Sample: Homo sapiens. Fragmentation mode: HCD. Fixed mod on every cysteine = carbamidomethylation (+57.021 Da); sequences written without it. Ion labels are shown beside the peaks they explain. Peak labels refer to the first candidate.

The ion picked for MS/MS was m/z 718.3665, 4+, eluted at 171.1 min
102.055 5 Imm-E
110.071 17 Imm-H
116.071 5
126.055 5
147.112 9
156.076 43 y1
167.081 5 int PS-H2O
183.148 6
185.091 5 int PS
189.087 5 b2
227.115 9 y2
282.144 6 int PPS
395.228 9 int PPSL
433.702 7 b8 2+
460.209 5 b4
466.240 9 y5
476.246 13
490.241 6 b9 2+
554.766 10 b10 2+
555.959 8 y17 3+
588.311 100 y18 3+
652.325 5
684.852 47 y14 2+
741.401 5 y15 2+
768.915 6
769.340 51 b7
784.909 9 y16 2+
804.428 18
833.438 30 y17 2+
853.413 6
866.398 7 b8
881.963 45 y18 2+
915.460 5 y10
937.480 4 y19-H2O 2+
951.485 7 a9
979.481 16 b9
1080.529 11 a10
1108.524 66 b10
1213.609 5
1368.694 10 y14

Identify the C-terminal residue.
Histidine, i.e. H.

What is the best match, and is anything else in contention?
  TSDRPPDPLEPPSLPAERPGPPTPAAAH - 99%

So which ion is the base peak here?
You are looking at y18 3+ at m/z 588.311, which corresponds to the last 18 residues (PPSLPAERPGPPTPAAAH), charge 3+.

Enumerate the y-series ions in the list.
y1, y2, y5, y10, y14, y15, y16, y17 and y18.

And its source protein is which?
Mitochondrial antiviral-signaling protein (MAVS, Q7Z434), residues 99 to 126.

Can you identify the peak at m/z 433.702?
At m/z 433.702: b8 2+, corresponding to the first 8 residues (TSDRPPDP), charge 2+.